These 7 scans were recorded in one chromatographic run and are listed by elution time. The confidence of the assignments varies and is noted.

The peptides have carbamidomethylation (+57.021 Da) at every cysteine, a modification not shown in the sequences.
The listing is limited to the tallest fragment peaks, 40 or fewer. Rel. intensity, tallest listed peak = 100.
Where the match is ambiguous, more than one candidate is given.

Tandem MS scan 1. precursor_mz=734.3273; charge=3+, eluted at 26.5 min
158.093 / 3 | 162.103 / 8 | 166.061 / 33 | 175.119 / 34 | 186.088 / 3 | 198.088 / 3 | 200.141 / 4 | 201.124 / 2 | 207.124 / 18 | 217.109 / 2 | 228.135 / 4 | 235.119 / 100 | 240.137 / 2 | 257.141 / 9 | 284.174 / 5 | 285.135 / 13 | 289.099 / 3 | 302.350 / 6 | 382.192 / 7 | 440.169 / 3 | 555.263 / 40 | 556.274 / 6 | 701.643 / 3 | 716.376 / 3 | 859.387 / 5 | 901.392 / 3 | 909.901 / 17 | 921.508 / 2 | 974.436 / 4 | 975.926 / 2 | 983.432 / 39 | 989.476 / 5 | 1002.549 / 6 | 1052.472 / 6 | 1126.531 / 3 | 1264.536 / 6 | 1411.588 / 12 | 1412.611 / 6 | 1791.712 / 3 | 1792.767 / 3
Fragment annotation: 235.119 [b2], 555.263 [y4], 983.432 [y15^2], 175.119 [y1], 207.124 [a2], 909.901 [y14^2], 285.135 [internal HF], 257.141 [internal HF-CO], 382.192 [b3], 859.387 [y13^2], 974.436 [y15-H2O^2], 701.643 [y16^3], 158.093 [y1-NH3], 901.392 [y14-NH3^2], 217.109 [b2-H2O]
Possible peptides:
1. PHFTTEQIRECMDHQDR as its M+1 isotope (confidence 90%)

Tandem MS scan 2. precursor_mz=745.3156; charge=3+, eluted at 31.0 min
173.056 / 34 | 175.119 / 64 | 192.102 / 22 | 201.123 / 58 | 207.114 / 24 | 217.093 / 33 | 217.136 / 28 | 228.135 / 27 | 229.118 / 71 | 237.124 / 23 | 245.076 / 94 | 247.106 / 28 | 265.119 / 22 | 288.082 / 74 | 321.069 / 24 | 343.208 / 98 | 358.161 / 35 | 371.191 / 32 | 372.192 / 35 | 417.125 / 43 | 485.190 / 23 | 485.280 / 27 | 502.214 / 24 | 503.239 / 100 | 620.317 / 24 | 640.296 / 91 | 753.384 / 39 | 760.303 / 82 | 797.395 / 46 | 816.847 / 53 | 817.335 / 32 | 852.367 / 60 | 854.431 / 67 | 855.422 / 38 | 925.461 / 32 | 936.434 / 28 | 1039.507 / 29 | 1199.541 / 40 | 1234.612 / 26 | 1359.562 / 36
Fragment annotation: 503.239 [y4], 343.208 [y3], 245.076 [internal DE], 640.296 [y5], 760.303 [y12^2], 288.082 [b3], 854.431 [y7], 175.119 [y1], 852.367 [y14^2], 816.847 [y13^2], 417.125 [b4], 1199.541 [y10], 753.384 [y6], 1359.562 [y11], 358.161 [internal DEL], 173.056 [b2], 925.461 [y8], 1039.507 [y9], 321.069 [internal CC]
Possible peptides:
1. GDDELALCCCNATLHCPAR as its M+1 isotope (confidence 99%)

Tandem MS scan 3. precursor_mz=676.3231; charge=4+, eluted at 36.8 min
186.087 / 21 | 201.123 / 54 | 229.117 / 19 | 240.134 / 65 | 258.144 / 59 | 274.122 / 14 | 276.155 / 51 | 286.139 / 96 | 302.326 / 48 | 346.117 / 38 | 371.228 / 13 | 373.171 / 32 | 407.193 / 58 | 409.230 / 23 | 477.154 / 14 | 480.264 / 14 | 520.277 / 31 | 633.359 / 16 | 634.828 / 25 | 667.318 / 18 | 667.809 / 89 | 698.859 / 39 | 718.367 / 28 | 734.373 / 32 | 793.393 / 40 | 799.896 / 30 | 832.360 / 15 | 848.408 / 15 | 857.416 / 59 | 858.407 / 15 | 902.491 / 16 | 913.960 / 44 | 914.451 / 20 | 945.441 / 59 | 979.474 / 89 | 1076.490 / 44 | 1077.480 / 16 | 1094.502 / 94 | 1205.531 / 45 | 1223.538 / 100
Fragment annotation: 286.139 [b3], 979.474 [y19^2], 240.134 [y6^3], 258.144 [a3], 857.416 [y17^2], 913.960 [y18^2], 698.859 [y14^2], 346.117 [internal CGQ], 734.373 [y15^2], 799.896 [y16^2], 718.367 [y6], 634.828 [y12^2], 409.230 [y3], 186.087 [internal GAG], 902.491 [y8], 848.408 [y17-H2O^2], 480.264 [y4], 477.154 [internal CGQM]
Possible peptides:
1. AVDICGQMIDMAGAGHTAAIHTAPHR as its M+1 isotope (confidence 85%)

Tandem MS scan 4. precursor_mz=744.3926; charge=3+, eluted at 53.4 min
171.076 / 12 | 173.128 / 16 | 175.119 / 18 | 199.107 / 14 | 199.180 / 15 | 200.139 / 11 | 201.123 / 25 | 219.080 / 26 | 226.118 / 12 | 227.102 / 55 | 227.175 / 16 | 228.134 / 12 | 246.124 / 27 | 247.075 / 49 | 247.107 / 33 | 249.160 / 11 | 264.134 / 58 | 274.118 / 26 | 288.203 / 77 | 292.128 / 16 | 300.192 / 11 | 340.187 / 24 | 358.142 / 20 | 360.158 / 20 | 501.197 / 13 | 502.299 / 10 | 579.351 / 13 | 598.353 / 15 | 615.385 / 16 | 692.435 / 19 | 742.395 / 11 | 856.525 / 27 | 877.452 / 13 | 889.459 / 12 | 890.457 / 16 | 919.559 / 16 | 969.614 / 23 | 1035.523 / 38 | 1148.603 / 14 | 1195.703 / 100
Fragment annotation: 201.123 [b2], 692.435 [y6], 173.128 [a2], 919.559 [y8], 579.351 [y5]
Possible peptides:
1. LSQPDPQCTGNLNLLTFAIK as its M+1 isotope (confidence 60%)

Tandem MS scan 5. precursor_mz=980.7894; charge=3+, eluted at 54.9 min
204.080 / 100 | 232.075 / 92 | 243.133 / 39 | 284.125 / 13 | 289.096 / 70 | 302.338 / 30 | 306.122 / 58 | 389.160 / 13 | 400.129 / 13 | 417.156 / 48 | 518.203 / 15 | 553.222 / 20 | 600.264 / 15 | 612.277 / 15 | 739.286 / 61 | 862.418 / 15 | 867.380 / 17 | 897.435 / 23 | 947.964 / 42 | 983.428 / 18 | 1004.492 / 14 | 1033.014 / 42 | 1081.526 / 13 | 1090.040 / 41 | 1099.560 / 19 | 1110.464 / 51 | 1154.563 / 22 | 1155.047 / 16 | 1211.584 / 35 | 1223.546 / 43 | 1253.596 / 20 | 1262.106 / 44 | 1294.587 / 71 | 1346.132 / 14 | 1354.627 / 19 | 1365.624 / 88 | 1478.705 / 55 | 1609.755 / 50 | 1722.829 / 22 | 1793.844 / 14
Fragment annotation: 204.080 [a2], 232.075 [b2], 1365.624 [y12], 1294.587 [y11], 289.096 [b3], 739.286 [y6], 1478.705 [y13], 1110.464 [y9], 1609.755 [y14], 417.156 [b4], 1262.106 [y23^2], 1223.546 [y10], 947.964 [y17^2], 1033.014 [y19^2], 1090.040 [y20^2], 243.133 [internal LE], 1211.584 [y22^2], 897.435 [y16^2], 1154.563 [y21^2], 1722.829 [y15], 1253.596 [y23-NH3^2], 553.222 [y4], 1354.627 [y25^2], 867.380 [y7], 612.277 [y10^2], 518.203 [b5], 1004.492 [y18^2], 1346.132 [y25-NH3^2], 389.160 [a4], 1081.526 [y20-NH3^2], 400.129 [b4-NH3]
Possible peptides:
1. CAGQTNENGLTALMIAALENKGEMCSR as its M+1 isotope (confidence 99%)

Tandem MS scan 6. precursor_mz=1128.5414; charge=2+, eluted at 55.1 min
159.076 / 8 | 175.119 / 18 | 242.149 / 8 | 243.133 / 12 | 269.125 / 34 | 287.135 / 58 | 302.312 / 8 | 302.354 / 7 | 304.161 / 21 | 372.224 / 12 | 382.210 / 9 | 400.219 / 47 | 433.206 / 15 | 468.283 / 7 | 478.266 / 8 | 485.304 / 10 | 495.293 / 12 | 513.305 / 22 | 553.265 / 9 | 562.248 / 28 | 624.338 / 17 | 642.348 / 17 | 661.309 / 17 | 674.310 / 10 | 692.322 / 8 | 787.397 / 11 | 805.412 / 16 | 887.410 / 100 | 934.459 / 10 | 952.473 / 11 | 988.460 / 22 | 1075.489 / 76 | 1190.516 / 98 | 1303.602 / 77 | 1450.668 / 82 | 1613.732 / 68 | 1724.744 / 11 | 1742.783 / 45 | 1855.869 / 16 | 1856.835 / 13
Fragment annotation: 887.410 [y7], 1190.516 [y10], 1450.668 [y12], 1303.602 [y11], 1075.489 [y9], 1613.732 [y13], 287.135 [b3], 400.219 [b4], 1742.783 [y14], 269.125 [b3-H2O], 562.248 [y4], 988.460 [y8], 513.305 [b5], 304.161 [y2], 175.119 [y1], 661.309 [y5], 624.338 [b6-H2O], 642.348 [b6], 805.412 [b7], 1855.869 [y15], 433.206 [y3], 372.224 [a4], 495.293 [b5-H2O], 243.133 [internal LE], 787.397 [b7-H2O], 952.473 [b8], 1724.744 [y14-H2O], 485.304 [a5], 934.459 [b8-H2O], 382.210 [b4-H2O], 553.265 [internal LEYF], 159.076 [b2], 242.149 [internal QL]
Possible peptides:
1. GTQLLEYFIDSTPEVEEER as its M+1 isotope (confidence 99%)

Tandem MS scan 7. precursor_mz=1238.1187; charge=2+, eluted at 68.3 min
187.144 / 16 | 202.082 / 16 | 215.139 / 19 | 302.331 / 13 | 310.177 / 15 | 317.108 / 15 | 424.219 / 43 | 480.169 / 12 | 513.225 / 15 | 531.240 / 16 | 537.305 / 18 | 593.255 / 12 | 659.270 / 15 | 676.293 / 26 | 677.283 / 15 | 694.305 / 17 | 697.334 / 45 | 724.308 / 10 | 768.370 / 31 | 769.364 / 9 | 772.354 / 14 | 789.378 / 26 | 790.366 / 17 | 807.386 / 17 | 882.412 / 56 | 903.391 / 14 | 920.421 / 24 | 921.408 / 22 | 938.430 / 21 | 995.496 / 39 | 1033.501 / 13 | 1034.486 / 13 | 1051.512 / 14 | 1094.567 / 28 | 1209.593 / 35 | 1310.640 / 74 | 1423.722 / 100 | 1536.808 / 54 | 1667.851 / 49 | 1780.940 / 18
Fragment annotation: 1423.722 [y12], 1310.640 [y11], 882.412 [y7], 1536.808 [y13], 1667.851 [y14], 697.334 [y5], 424.219 [y3], 995.496 [y8], 1209.593 [y10], 768.370 [y6], 1094.567 [y9], 676.293 [b6-H2O], 789.378 [b7-H2O], 920.421 [b8-H2O], 921.408 [b8-NH3], 938.430 [b8], 215.139 [b2], 537.305 [y4], 1780.940 [y15], 807.386 [b7], 694.305 [b6], 790.366 [b7-NH3], 187.144 [a2], 202.082 [internal NS], 531.240 [b5], 317.108 [internal NSD], 310.177 [y2], 677.283 [b6-NH3], 513.225 [b5-H2O], 1051.512 [b9], 1033.501 [b9-H2O], 1034.486 [b9-NH3], 480.169 [internal NSDY]
Possible peptides:
1. TLNSDYLMILTDVLNACINYK as its M+1 isotope (confidence 99%)

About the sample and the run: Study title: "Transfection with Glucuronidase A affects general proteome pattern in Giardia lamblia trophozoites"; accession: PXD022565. Sample: Giardia duodenalis assemblage B. The study tests how stable transfection with a plasmid expressing a foreign gene (E. coli glucuronidase A, GusA, with a puromycin resistance marker) changes the whole proteome of Giardia lamblia WBC6 trophozoites. Untransfected and GusA-transfected trophozoites were compared by label-free shotgun proteomics with three biological replicates each and three repeat injections. Recorded for this sample: strain: WBC6; material: trophozoites; genotype: wild type (untransfected); medium: modified TYI-S-33. The sample was digested using trypsin. Spectra were recorded on Q Exactive HF using HCD fragmentation.